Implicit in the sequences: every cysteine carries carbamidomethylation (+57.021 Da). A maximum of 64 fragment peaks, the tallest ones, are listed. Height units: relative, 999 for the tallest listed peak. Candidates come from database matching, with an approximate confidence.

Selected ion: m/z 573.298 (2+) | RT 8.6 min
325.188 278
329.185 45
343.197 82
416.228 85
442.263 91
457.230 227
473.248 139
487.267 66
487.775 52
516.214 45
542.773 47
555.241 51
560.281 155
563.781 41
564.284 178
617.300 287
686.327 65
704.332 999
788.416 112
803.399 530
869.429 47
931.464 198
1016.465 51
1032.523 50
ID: LTQVSGSGPSGR (prob. 0.99)
Modified residues: none
Elemental formula: C46H80N16O18
Calculated monoisotopic mass: 1144.5836 Da
Bonds covered: 8 of 11
Termini: one end was not made by the enzyme
Assigned peaks:
ion	m/z
y4	416.23
y5	473.25
y6	560.28
y7	617.30
y8	704.33
y9	803.40
y10	931.46
y11	1032.52
b3	343.20
b4	442.26
y8-H2O	686.33
y10-H2O^2+	457.23
b3-H2O	325.19
precursor-H2O^2+	564.28
internal TQV	329.19

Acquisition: Sample: Myxococcus xanthus. The sample: material: cells; treatment: biotin 100 µM and cephalexin 35 µg/ml; time: 4 h; medium: 1% CTT liquid medium; extract: streptavidin enrichment of biotinylated proteins, on-bead tryptic digest. Proteins were proteolysed with trypsin. Spectra from Orbitrap Exploris 480, fragmentation method HCD.